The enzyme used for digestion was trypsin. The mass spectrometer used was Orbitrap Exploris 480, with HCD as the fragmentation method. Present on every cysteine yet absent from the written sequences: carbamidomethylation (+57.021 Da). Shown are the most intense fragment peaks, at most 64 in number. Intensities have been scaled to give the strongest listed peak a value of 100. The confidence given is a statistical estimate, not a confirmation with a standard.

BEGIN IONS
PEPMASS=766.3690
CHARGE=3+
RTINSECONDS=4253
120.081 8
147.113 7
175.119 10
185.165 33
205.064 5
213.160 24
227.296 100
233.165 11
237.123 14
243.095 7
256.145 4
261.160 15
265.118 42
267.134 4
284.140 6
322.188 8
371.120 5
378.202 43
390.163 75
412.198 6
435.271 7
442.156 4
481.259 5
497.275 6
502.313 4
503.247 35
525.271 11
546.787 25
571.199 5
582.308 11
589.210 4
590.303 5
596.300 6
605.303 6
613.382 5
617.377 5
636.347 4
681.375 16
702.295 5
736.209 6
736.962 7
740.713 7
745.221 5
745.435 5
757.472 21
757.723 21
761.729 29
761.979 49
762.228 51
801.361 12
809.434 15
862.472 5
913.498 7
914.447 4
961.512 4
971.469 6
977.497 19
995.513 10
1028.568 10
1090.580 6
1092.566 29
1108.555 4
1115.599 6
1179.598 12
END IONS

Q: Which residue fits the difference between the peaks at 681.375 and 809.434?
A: The separation is 128.059, consistent with glutamine (Q) at residue mass 128.059.

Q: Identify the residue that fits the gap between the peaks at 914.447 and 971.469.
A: Here the gap is 57.022, a match for glycine (G) with its residue mass of 57.021.

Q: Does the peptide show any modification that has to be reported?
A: Modified: yes (oxidation on M11 and oxidation on M17).

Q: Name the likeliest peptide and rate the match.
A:
  IVEGSDAEIGM[Oxidation]SPWQVM[Oxidation]LFR [almost certain, 99%]

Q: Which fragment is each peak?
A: 175.119 is y(1)+, 322.188 is y(2)+, 435.271 is y(3)+, 582.308 is y(4)+, 681.375 is y(5)+, 809.434 is y(6)+, 995.513 is y(7)+, 1092.566 is y(8)+, 546.787 is y(8)++, 1179.598 is y(9)+, 590.303 is y(9)++, 213.160 is b(2)+, 801.361 is b(8)+, 914.447 is b(9)+, 971.469 is b(10)+, 617.377 is y(5)-CH4SO+, 745.435 is y(6)-CH4SO+, 1028.568 is y(8)-CH4SO+, 1115.599 is y(9)-CH4SO+, 185.165 is a(2)+, 412.198 is internal-PWQ, 120.081 is imm F
Probable second peptide in the scan: IITHPNFNGNTLDNDIM[Oxidation]LIK, 3+, precursor 767.06. Ions: 147.113 is y(1)+, 862.472 is y(7)+, 977.497 is y(8)+, 1090.580 is y(9)+, 1108.555 is b(10)+